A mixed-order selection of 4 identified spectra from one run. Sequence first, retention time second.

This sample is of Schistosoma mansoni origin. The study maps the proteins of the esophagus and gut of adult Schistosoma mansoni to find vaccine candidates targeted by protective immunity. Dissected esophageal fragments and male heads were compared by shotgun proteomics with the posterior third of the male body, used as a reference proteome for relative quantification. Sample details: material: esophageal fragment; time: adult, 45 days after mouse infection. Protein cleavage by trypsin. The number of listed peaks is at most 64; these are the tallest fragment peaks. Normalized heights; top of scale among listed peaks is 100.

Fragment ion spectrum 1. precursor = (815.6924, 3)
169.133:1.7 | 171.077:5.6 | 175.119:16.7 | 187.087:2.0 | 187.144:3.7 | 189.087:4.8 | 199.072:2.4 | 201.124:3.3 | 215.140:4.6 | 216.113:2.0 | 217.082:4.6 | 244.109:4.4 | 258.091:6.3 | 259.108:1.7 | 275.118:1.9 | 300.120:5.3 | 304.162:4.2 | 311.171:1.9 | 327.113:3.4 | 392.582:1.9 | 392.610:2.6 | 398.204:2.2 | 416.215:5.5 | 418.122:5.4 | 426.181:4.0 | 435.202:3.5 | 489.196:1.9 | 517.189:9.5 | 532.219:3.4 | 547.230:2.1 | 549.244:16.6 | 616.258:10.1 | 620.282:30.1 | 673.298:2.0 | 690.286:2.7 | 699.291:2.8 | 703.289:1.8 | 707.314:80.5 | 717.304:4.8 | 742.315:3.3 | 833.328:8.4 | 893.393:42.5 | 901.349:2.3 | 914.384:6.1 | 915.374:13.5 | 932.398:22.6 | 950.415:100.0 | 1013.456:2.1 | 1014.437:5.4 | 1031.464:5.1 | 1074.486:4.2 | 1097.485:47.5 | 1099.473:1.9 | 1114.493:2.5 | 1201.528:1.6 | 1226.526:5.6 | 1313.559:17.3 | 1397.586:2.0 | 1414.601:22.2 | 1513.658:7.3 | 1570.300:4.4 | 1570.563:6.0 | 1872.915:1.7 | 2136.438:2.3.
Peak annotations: 175.119 (y1 +R); 304.162 (y2 +E); 435.202 (y3 +M); 549.244 (y4 +N); 620.282 (y5 +A); 707.314 (y6 +S); 893.393 (y7 +W); 950.415 (y8 +G); 1097.485 (y9 +F); 1226.526 (y10 +E); 1313.559 (y11 +S); 1414.601 (y12 +T); 215.140 (b2 +LT); 416.215 (b4 +NS); 673.298 (b6 +PC(+57.02)); 833.328 (b7 +C(+57.02)); 932.398 (b8 +V); 1031.464 (b9 +V); 532.219 (y4-NH3); 690.286 (y6-NH3); 1397.586 (y12-NH3); 699.291 (y12-NH3²⁺); 311.171 (b3-H2O); 398.204 (b4-H2O); 914.384 (b8-H2O); 915.374 (b8-NH3); 1013.456 (b9-H2O); 1014.437 (b9-NH3); 1114.493 (b10-H2O); 1201.528 (b11-H2O); 187.144 (a2); 171.077 (internal TS-H2O); 189.087 (internal TS); 199.072 (internal SE-H2O); 201.124 (internal VT); 216.113 (internal GW-CO); 217.082 (internal SE); 244.109 (internal GW); 258.091 (internal PC(+57.02)); 418.122 (internal PC(+57.02)C(+57.02)); 517.189 (internal PC(+57.02)C(+57.02)V); 616.258 (internal PC(+57.02)C(+57.02)VV); 717.304 (internal PC(+57.02)C(+57.02)VVT)
Leading candidate: LTNSPC(+57.02)C(+57.02)VVTSEFGWSANMER
Probability: 99%
Next best: none close
tR = 61.8 min

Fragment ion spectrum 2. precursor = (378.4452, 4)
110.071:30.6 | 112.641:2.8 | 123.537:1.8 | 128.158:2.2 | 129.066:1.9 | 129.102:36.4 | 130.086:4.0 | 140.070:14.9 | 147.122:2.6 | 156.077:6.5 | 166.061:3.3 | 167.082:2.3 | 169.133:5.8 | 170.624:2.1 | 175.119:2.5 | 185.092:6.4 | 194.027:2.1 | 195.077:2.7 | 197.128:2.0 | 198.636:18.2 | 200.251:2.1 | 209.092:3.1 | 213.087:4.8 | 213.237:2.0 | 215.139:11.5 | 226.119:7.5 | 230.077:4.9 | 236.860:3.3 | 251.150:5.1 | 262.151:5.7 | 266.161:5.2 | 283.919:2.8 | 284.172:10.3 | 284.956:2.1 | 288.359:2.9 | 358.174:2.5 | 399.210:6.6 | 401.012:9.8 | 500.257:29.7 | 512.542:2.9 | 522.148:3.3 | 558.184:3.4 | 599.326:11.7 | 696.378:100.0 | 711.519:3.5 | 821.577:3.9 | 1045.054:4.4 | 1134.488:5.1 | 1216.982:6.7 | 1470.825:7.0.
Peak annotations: 175.119 (y1 +R); 262.151 (y2 +S); 399.210 (y3 +H); 500.257 (y4 +T); 599.326 (y5 +V); 696.378 (y6 +P); 215.139 (a2); 169.133 (internal PV-CO); 197.128 (internal PV); 230.077 (internal ND); 358.174 (internal DNK); 110.071 (imm. H)
Leading candidate: IETNDNKPVTHSR
Probability: 95%
Next best: none close
tR = 15.2 min

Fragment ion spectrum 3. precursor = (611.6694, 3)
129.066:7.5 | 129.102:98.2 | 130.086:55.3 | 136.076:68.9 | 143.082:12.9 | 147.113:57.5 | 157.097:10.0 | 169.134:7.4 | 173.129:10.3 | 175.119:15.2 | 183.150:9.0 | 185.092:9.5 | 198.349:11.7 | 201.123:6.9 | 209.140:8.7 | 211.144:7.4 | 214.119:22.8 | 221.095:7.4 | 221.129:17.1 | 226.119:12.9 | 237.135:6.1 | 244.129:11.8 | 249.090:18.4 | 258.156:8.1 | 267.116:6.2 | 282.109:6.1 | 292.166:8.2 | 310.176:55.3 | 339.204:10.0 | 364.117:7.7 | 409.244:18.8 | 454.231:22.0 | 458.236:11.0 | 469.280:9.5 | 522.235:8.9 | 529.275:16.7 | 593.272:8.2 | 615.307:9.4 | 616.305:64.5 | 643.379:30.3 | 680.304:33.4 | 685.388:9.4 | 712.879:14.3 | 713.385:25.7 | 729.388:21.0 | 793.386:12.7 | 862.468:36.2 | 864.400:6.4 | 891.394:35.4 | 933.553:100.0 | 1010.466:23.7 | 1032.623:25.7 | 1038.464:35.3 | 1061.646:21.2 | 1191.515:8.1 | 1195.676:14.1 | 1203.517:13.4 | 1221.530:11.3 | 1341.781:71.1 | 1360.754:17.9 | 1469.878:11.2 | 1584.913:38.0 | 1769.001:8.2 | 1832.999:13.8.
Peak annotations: 147.113 (y1 +K); 310.176 (y2 +Y); 409.244 (y3 +V); 862.468 (y7); 1341.781 (y11); 1469.878 (y12 +K); 1584.913 (y13 +D); 249.090 (b2 +M(+15.99)T); 364.117 (b3 +D); 712.879 (b12²⁺); 129.102 (y1-H2O); 130.086 (y1-NH3); 292.166 (y2-H2O); 185.092 (b2-CH4SO); 1360.754 (b12-CH4SO); 221.095 (a2); 1832.999 (parent); 339.204 (internal PLQ); 454.231 (internal PLQD); 136.076 (imm. Y)
Leading candidate: M(+15.99)TDKPLRIPLQDVYK
Probability: 99%
Next best: none close
Likely co-fragmented peptide: TFDREGQGFISAAEM(+15.99)R, 3+, precursor 610.95. Ions: 175.119 (y1); 522.235 (y4); 593.272 (y5); 680.304 (y6); 793.386 (y7); 891.394 (b8); 1038.464 (b9)
tR = 44.4 min

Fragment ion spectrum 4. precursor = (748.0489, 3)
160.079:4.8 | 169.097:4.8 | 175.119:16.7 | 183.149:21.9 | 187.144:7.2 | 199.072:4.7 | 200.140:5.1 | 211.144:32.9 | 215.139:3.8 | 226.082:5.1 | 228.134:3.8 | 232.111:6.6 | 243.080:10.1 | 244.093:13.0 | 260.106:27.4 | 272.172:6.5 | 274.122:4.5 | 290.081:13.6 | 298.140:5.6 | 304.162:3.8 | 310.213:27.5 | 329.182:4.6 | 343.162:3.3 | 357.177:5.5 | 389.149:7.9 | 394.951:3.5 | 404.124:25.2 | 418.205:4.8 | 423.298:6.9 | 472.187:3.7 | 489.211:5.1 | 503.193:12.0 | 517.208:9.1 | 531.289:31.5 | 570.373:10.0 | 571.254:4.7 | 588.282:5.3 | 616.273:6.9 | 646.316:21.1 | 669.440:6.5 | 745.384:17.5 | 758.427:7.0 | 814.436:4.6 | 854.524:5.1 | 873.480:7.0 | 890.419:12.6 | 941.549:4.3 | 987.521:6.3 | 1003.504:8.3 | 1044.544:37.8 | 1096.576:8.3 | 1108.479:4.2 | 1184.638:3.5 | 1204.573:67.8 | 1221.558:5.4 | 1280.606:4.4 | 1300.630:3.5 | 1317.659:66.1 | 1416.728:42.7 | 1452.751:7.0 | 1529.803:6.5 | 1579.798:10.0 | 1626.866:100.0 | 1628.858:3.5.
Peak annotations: 175.119 (y1 +R); 418.205 (y3 +QD); 531.289 (y4 +I); 646.316 (y5 +D); 745.384 (y6 +V); 873.480 (y7 +K); 987.521 (y8 +N); 1044.544 (y9 +G); 1204.573 (y10 +C(+57.02)); 1317.659 (y11 +L); 1416.728 (y12 +V); 1529.803 (y13 +I); 1626.866 (y14 +P); 260.106 (b2 +VC(+57.02)); 389.149 (b3 +E); 503.193 (b4 +N); 616.273 (b5 +I); 1300.630 (y11-NH3); 1579.798 (b14-NH3); 232.111 (a2); 588.282 (a5); 183.149 (internal IP-CO); 200.140 (internal NI-CO); 211.144 (internal IP); 226.082 (internal EN-H2O); 228.134 (internal NI); 244.093 (internal EN); 274.122 (internal LC(+57.02)); 290.081 (internal C(+57.02)E); 310.213 (internal PIV); 357.177 (internal ENI); 404.124 (internal C(+57.02)EN); 423.298 (internal IPIV); 517.208 (internal C(+57.02)ENI)
Leading candidate: VC(+57.02)ENIPIVLC(+57.02)GNKVDIQDR
Probability: 99%
Next best: none close
tR = 52.5 min